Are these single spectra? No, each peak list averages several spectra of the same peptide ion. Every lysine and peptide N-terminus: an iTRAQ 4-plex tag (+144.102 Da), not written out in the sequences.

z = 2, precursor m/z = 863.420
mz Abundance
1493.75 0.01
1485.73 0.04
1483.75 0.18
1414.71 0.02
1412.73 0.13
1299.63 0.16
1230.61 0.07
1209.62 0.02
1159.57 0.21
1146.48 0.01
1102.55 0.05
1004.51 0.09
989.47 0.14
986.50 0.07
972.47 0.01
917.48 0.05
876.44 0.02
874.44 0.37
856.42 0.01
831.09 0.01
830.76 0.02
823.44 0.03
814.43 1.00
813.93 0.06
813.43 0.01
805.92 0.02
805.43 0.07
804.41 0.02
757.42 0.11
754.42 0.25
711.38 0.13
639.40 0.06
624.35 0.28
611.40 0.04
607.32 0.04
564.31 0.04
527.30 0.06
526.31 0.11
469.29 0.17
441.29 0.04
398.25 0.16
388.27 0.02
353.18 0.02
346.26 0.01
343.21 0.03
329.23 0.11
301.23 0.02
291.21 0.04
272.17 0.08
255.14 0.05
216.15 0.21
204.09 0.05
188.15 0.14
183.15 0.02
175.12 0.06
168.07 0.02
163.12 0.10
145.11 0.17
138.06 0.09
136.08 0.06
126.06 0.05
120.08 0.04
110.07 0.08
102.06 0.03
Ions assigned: 814.43 (p-H3PO4++); 874.44 (y8); 624.35 (y6); 754.42 (b7-H3PO4); 1159.57 (y11); 216.15 (b1); 145.11 (intact tag); 469.29 (b4-H3PO4); 1299.63 (y13-H3PO4); 398.25 (b3-H3PO4); 188.15 (a1); 989.47 (y9); 711.38 (y7); 526.31 (b5-H3PO4); 329.23 (b2); 1004.51 (b9-H3PO4); 272.17 (y2); 1230.61 (y12); 175.12 (y1); 639.40 (b6-H3PO4); 136.08 (immonium Y); 1102.55 (y10); 255.14 (y2-NH3); 917.48 (b8-H3PO4); 607.32 (y6-NH3); 343.21 (y3); 301.23 (a2); 353.18 (int. PPSA); 856.42 (y8-H2O)
Ranked matches:
1. ALS(+79.97)AGLDYSPPSAPR [99%]
Mods: phosphorylation on S3
Formula: C70[13C]3H117N19[15N]O26P
Backbone bonds with an ion: 12 of 14
Source protein: Ataxin-1 (Atxn1, P54254)

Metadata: This one is from Mus musculus. Frag. method: HCD.